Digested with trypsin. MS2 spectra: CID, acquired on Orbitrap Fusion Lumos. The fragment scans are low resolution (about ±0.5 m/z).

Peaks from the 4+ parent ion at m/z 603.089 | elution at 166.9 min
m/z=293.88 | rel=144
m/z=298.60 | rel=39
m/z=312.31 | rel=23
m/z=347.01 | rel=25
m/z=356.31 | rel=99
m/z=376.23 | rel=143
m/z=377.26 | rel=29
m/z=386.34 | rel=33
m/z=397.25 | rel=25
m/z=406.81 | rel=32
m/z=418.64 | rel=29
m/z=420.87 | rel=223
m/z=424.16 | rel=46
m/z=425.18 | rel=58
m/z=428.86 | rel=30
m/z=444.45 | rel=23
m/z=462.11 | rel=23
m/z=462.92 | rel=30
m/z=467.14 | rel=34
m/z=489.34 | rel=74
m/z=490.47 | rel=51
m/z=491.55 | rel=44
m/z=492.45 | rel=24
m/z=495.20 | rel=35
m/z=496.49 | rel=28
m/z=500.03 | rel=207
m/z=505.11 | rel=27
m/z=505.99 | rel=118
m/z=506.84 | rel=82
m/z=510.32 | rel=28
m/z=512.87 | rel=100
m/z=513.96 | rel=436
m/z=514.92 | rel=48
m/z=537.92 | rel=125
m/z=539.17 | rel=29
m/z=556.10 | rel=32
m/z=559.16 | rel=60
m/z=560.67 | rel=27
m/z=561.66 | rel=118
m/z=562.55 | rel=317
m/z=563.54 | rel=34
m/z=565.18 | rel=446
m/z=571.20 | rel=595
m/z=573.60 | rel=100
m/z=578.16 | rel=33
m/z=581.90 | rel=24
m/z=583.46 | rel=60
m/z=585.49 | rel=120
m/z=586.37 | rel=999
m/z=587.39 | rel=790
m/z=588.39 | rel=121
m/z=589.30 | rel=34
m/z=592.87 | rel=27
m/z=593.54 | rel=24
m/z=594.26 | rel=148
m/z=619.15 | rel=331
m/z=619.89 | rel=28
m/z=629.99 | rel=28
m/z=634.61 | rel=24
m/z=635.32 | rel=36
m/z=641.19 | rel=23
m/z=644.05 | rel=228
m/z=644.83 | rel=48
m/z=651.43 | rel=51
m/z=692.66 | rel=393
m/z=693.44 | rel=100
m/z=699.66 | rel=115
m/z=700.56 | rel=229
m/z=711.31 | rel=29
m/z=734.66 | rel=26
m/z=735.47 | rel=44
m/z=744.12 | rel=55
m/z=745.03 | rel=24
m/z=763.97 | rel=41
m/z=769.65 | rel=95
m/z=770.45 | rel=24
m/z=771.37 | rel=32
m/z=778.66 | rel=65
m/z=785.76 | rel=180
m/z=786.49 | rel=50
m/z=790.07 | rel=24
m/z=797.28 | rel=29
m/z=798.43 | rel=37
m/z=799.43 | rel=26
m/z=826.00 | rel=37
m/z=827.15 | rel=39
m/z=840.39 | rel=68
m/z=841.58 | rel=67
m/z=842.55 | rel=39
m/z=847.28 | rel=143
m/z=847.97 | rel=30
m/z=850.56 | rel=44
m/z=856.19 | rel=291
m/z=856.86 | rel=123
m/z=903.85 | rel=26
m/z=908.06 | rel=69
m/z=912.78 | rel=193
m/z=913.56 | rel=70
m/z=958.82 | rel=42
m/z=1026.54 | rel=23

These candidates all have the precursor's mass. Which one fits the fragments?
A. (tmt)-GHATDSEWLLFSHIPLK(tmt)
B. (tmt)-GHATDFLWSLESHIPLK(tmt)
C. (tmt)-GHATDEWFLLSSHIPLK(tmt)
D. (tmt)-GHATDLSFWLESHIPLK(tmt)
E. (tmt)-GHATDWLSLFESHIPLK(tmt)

C fits best.

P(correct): 99%
Marked peaks:
586.37  y3
571.20  b13(3+)
513.96  b7(2+)
692.66  y10(2+)
619.15  y9(2+)
562.55  y8(2+)
856.19  b13(2+)
700.56  b10(2+)
644.05  b9(2+)
420.87  b6(2+)
912.78  b14(2+)
785.76  y11(2+)
293.88  y3(2+)
376.23  y1
505.99  y7(2+)
699.66  y4
356.31  b5(2+)
489.34  y2
840.39  b6
424.16  b2
495.20  b3
711.31  b5
377.26  y1+i
1026.54  b7